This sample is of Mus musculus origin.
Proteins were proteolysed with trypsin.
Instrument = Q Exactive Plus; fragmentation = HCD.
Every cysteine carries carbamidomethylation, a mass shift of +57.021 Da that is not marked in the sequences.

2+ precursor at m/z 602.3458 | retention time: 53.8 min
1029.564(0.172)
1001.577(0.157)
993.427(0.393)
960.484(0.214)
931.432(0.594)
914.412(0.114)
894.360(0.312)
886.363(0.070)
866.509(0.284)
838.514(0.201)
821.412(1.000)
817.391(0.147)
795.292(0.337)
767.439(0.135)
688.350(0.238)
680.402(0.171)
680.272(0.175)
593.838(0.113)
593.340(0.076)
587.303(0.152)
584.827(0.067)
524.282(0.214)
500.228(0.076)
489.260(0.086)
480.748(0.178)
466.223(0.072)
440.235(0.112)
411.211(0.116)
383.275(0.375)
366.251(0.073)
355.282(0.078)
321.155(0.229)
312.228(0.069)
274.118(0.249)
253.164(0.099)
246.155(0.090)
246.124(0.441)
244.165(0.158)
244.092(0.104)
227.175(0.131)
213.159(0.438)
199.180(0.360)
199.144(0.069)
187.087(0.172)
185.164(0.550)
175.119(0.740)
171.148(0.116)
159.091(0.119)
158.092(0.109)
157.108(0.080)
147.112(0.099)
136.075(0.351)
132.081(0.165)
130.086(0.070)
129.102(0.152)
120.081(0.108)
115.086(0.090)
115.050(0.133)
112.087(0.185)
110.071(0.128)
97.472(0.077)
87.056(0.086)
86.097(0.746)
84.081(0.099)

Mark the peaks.
y(1) (175.119); y(4) (524.282); y(7) (821.412); y(7)^2+ (411.211); y(8)^2+ (489.260); b(2) (227.175); b(3) (383.275); b(6) (680.402); b(7) (767.439); b(8) (866.509); b(9) (1029.564); y(1)-H2O (157.108); y(1)-NH3 (158.092); y(2)-NH3 (321.155); y(8)-NH3 (960.484); y(8)-NH3^2+ (480.748); b(3)-NH3 (366.251); a(2) (199.180); a(3) (355.282); a(8) (838.514); a(9) (1001.577); precursor-H2O^2+ (593.340); imm L/I (86.097); imm R-NH3 (112.087); imm Y (136.075)

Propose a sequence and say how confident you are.
LIRPAESVYR [0.99]
Probably co-isolated: LVVVDCESER [z=2] - b(2) (213.159); b(3) (312.228); y(6) (795.292); y(7) (894.360); y(8) (993.427)